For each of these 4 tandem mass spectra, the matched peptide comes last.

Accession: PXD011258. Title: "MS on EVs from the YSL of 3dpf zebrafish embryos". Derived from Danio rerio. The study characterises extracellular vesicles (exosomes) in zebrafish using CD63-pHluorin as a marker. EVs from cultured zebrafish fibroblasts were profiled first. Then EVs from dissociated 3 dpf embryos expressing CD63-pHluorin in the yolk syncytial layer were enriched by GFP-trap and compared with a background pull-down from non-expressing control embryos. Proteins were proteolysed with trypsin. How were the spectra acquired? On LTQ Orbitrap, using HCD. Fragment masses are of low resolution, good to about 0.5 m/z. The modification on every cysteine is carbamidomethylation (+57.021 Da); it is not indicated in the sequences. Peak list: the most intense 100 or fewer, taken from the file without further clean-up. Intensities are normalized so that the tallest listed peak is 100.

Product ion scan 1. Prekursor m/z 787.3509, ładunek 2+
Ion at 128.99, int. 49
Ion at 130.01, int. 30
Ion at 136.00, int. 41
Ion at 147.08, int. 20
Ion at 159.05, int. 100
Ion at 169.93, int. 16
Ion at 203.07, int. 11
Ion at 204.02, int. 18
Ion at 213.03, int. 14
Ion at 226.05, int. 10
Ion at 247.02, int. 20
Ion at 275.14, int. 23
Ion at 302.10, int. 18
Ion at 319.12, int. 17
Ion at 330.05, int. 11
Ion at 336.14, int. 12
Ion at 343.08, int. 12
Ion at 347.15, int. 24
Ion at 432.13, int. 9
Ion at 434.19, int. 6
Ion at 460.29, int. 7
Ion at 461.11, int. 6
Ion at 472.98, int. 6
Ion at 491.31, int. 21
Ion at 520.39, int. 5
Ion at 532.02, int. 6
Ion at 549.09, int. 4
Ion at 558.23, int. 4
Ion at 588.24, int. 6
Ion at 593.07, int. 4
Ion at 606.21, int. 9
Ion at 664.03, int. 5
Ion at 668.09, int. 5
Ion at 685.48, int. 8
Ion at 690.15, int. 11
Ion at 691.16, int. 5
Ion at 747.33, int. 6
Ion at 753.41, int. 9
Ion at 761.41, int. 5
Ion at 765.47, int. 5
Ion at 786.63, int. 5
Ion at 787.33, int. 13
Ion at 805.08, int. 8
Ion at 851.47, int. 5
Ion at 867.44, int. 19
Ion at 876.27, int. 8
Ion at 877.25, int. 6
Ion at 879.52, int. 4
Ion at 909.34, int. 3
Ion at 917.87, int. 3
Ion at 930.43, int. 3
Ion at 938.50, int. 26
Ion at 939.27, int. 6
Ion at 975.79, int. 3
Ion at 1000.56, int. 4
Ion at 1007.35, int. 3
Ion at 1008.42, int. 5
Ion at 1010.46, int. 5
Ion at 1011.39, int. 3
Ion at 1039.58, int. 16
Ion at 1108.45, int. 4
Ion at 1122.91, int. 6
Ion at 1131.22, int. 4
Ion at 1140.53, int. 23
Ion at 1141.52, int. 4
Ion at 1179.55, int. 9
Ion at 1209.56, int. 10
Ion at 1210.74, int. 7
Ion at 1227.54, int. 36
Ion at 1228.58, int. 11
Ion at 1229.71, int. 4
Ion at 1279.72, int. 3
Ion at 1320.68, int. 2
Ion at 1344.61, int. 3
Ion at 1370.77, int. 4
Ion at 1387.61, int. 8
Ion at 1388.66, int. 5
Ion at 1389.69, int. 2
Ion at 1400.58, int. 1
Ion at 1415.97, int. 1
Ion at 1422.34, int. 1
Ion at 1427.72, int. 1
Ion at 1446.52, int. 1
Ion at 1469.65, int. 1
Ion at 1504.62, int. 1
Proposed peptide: WCSTTANFDTDKK
Assignment confidence: 99%
Other contenders: none
Chemical formula: C67H100N18O24S
Calculated monoisotopic mass: 1572.6879 Da
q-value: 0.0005
Taxon: Danio rerio
Explained peaks:
128.99,y1-H2O
147.08,y1
275.14,y2
319.12,a2
347.15,b2
434.19,b3
491.31,y4
520.39,y9++
588.24,y5-H2O
606.21,y5
685.48,y12-H2O++
753.41,y6
867.44,y7
938.50,y8
1039.58,y9
1140.53,y10
1141.52,y10 isotope
1209.56,y11-H2O
1210.74,y11-H2O isotope
1227.54,y11
1228.58,y11 isotope
1387.61,y12
1388.66,y12 isotope
1427.72,b12

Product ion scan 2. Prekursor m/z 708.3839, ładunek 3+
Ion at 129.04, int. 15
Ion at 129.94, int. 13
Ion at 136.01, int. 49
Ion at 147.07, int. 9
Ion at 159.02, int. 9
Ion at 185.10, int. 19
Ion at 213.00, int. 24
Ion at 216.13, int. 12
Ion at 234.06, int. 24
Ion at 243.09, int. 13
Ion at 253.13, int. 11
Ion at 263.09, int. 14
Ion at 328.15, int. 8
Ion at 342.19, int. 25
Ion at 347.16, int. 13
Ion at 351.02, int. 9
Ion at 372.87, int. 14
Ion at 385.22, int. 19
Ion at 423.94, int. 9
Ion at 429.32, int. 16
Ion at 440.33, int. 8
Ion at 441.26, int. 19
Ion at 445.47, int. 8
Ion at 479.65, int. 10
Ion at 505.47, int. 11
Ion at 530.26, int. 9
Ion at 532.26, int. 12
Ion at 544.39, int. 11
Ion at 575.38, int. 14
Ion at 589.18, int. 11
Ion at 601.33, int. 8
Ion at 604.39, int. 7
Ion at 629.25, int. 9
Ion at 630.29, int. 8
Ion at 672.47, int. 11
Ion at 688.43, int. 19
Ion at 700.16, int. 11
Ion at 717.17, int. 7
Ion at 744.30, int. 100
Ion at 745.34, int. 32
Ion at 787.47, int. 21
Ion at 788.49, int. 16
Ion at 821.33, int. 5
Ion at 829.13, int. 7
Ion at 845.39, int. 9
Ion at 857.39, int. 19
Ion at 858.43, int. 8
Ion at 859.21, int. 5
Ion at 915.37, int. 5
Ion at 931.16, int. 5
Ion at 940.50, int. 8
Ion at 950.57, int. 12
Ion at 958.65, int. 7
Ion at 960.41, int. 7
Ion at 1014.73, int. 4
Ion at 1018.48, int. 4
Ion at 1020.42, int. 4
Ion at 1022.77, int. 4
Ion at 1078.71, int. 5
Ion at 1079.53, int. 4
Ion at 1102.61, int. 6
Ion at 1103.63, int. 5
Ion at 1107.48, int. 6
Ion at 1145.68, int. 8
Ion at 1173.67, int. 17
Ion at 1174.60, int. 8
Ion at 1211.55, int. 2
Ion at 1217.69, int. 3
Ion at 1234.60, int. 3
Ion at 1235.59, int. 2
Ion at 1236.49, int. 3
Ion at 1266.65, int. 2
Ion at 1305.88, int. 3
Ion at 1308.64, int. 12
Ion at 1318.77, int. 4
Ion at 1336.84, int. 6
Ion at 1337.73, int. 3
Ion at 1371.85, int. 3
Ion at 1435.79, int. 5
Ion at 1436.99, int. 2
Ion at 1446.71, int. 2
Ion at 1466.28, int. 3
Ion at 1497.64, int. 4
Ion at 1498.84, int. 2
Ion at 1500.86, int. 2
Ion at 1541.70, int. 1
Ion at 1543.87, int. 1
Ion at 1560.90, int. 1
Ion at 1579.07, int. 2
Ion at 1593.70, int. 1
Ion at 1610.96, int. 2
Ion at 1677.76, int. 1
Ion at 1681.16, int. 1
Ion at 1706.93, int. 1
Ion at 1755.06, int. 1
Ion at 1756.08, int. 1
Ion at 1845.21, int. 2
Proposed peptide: LRDFPDITSGAYVIEVISK
Assignment confidence: 99%
Other contenders: none
Chemical formula: C97H155N23O30
Calculated monoisotopic mass: 2122.1310 Da
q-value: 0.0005
Taxon: Danio rerio
Explained peaks:
129.04,y1-H2O
136.01,imm Y
147.07,y1
216.13,y2-H2O
234.06,y2
253.13,b2-NH3
347.16,y3
372.87,b6++
385.22,b3
429.32,b7++ or y4-NH3
479.65,b8++
532.26,b4
575.38,y5
601.33,a5
629.25,b5
688.43,y6
744.30,b6
745.34,b6 isotope
787.47,y7
857.39,b7
858.43,b7 isotope
940.50,b8-H2O
950.57,y8
958.65,b8
1078.71,y10
1079.53,y10 isotope
1102.61,b10
1173.67,b11
1174.60,b11 isotope
1266.65,y12
1336.84,b12
1337.73,b12 isotope
1435.79,b13
1677.76,b15

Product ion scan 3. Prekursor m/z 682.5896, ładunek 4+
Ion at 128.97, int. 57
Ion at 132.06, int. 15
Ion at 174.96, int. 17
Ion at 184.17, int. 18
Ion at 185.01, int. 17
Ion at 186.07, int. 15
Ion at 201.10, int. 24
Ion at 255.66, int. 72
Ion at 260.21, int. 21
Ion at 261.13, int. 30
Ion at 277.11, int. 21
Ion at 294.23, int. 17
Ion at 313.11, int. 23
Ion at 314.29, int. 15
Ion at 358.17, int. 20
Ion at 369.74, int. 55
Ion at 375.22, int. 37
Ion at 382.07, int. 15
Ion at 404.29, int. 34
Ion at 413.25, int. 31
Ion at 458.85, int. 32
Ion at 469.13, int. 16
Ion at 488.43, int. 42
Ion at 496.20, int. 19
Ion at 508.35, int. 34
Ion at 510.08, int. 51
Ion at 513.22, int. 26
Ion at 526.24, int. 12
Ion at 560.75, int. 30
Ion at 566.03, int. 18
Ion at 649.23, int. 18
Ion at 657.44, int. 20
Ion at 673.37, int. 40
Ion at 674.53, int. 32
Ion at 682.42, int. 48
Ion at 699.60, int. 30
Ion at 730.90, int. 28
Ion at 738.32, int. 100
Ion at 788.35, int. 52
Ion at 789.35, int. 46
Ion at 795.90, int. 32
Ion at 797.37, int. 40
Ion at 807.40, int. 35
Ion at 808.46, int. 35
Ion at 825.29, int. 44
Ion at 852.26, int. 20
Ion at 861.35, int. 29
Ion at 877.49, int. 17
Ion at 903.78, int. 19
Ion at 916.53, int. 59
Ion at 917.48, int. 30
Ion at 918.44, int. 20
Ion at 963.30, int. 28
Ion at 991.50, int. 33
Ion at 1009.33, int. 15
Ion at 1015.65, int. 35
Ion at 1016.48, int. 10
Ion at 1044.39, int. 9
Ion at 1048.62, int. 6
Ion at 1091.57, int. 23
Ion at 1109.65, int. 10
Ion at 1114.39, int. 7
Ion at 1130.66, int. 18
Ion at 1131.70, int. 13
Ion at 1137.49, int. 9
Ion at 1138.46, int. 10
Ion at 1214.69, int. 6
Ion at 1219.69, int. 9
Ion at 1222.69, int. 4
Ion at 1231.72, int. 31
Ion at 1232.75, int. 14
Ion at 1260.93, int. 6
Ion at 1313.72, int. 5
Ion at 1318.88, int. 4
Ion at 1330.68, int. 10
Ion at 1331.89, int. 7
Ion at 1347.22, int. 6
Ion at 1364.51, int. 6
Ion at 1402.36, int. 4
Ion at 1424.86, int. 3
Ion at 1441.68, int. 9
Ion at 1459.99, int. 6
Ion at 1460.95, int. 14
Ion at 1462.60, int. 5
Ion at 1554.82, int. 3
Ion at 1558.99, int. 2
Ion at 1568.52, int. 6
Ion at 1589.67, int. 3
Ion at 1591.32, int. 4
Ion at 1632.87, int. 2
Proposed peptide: HRTDIDSPSQMEVTDVKDNAITVR
Assignment confidence: 99%
Other contenders: none
Chemical formula: C112H187N35O42S
Calculated monoisotopic mass: 2726.3294 Da
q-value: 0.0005
Taxon: Danio rerio
Explained peaks:
174.96,y1
255.66,b4++
277.11,b2-NH3
294.23,b2
358.17,y3-NH3
369.74,b6++
375.22,y3
413.25,b7++
458.85,y8++
488.43,y4
508.35,y9++
510.08,b4
673.37,y6
699.60,b12++
738.32,b6
788.35,y7
795.90,y14++
807.40,b7-H2O
825.29,b7
903.78,y16++
916.53,y8
917.48,y8 isotope
991.50,b9-H2O
1009.33,b9
1015.65,y9
1016.48,y9 isotope
1109.65,y20++
1130.66,y10
1131.70,y10 isotope
1137.49,b10
1214.69,y11-NH3
1231.72,y11
1232.75,y11 isotope
1313.72,y12-NH3
1330.68,y12
1459.99,y13

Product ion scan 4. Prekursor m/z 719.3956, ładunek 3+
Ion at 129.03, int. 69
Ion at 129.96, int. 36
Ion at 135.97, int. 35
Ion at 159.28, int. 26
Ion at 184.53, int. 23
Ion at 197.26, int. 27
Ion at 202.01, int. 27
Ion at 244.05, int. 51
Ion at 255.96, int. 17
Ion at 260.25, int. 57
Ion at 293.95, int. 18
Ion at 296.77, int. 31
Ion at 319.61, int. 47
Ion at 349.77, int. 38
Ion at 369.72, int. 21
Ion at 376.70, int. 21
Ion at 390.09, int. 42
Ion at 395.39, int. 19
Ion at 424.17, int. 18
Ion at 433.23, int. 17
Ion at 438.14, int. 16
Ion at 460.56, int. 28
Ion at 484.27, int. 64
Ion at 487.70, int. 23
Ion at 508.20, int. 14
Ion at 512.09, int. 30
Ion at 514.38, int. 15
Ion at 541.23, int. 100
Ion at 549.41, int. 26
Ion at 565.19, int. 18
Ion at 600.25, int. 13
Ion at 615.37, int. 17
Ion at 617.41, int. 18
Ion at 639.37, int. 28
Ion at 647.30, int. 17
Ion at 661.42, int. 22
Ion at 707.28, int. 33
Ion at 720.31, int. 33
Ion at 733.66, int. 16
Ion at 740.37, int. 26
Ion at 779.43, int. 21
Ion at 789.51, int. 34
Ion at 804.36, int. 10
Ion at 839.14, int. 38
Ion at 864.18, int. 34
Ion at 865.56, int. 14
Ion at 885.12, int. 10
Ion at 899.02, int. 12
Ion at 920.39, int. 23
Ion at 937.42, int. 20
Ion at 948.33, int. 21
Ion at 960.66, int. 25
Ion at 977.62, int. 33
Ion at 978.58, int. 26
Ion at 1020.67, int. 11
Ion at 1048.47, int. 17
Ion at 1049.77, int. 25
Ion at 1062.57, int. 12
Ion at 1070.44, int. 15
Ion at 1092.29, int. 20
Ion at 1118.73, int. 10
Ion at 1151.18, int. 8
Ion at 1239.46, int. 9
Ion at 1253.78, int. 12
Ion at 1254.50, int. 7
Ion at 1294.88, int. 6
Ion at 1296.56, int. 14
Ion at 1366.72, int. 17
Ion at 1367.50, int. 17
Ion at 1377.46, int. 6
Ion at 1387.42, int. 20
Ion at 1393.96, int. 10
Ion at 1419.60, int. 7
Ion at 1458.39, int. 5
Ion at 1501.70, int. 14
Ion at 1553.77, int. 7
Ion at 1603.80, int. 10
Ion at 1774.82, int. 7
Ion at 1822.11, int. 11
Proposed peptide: IRVDGPPQGGVQYETLSVIK
Assignment confidence: 99%
Other contenders: none
Chemical formula: C96H158N26O30
Calculated monoisotopic mass: 2155.1637 Da
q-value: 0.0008
Taxon: Danio rerio
Explained peaks:
135.97,imm Y
260.25,y2
319.61,b6++
395.39,y7++
484.27,b4
541.23,b5 or y9++
647.30,y12++
740.37,b14-NH3++ or b14-H2O++
789.51,y7
920.39,b9
977.62,b10
978.58,b10 isotope
1062.57,y9-H2O